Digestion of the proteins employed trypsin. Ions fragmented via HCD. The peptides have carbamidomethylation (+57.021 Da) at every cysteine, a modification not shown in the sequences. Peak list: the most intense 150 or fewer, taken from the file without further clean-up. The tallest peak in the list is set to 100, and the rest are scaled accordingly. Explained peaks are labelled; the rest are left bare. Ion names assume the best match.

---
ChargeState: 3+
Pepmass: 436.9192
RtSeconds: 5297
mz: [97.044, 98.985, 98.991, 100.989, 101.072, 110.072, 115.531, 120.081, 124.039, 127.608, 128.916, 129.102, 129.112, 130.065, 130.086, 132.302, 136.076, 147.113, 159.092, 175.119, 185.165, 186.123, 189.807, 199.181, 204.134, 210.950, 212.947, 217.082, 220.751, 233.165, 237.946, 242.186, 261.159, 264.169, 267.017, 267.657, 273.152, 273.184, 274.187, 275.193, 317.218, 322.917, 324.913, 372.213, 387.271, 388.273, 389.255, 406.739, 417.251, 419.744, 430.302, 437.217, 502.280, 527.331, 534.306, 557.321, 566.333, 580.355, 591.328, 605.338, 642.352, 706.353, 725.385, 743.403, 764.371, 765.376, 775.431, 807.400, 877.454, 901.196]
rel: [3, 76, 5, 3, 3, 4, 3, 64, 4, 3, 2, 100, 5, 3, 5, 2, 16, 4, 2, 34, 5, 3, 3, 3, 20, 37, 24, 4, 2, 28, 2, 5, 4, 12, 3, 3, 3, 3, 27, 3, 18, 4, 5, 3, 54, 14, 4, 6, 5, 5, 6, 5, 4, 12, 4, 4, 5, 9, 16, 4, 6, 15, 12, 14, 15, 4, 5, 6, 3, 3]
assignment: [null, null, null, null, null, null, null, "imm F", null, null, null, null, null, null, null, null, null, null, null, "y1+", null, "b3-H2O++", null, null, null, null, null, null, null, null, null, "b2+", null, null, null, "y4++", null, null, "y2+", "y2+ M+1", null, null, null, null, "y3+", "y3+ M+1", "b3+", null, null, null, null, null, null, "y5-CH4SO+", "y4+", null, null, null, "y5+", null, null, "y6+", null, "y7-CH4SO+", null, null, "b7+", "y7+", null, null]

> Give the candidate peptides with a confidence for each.
IKFLTDGM(ox)LVR
Match confidence: 99%

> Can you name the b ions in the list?
b2, b3 and b7.

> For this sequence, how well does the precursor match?
The m/z calculates to 436.9163, so the error is +6.6 ppm.

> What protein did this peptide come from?
Probable ATP-dependent RNA helicase DHX35 (DHX35, Q9H5Z1), residues 149 to 159.